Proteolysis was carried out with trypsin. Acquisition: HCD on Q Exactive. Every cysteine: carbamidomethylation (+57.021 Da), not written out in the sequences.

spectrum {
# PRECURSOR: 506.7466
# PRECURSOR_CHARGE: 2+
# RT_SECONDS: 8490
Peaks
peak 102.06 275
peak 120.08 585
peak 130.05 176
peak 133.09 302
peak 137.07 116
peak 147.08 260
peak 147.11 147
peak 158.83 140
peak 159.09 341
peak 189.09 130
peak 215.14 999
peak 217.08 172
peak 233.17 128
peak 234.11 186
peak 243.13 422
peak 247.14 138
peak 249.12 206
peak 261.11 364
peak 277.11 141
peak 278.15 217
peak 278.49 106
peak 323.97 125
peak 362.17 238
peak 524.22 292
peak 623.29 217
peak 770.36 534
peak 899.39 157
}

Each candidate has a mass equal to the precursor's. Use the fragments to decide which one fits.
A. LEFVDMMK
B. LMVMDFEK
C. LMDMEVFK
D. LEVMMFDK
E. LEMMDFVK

It's A: LEFVDMMK.

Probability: 99%
Matched peaks:
mz,ion
147.11,y1
278.15,y2
524.22,y4
623.29,y5
770.36,y6
899.39,y7
243.13,b2
215.14,a2
247.14,int FV
362.17,int FVD
102.06,imm(E)
120.08,imm(F)